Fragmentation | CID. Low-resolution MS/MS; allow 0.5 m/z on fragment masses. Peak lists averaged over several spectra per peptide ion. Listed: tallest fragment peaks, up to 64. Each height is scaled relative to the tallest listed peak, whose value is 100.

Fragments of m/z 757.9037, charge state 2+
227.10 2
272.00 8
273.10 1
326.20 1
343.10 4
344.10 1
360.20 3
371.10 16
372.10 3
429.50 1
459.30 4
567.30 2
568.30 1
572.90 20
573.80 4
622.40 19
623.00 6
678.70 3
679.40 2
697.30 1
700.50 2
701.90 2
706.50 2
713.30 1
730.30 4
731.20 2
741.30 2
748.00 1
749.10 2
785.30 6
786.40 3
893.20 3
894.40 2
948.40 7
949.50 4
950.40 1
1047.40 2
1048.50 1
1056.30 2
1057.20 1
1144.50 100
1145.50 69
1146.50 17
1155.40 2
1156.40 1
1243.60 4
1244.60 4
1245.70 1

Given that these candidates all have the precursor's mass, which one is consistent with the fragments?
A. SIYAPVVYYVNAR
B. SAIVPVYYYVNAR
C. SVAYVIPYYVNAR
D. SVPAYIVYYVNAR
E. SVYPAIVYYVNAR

Candidate B.

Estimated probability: 99%
Assignments:
y9	1144.50
y9 iso1	1145.50
y9++	572.90
y5 or y10++	622.40
b4	371.10
b3	272.00
y7	948.40
y6	785.30
y10	1243.60
b7	730.30
y7 iso1	949.50
y10 iso1	1244.60
y4	459.30
y3	360.20
y6 iso1	786.40
b4 iso1	372.10
b6	567.30
b10	1155.40
y8	1047.40
b9	1056.30
b7 iso1	731.20
b10 iso1	1156.40
b9 iso1	1057.20
y8 iso1	1048.50
b6 iso1	568.30